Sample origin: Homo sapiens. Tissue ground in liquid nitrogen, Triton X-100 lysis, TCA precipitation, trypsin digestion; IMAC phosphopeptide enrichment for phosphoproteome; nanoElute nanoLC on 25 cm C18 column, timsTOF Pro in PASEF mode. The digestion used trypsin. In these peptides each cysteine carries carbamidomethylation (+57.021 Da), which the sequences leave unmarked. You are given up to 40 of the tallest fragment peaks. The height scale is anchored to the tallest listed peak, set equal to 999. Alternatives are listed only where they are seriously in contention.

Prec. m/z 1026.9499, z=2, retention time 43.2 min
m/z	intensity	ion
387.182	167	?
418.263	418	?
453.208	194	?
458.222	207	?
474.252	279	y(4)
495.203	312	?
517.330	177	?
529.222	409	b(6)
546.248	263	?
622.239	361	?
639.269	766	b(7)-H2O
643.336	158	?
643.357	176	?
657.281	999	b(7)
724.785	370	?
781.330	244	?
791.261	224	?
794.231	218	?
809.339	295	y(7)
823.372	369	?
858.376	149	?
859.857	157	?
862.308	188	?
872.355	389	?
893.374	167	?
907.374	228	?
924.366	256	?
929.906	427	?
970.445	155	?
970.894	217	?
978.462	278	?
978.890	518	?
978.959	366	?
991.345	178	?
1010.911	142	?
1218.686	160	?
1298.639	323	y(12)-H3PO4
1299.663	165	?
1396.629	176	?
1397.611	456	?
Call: ADSGPTQPPLS[Phospho]LS[Phospho]PAPETK (prob. 60%)
Precursor neutral mass: 2051.885 Da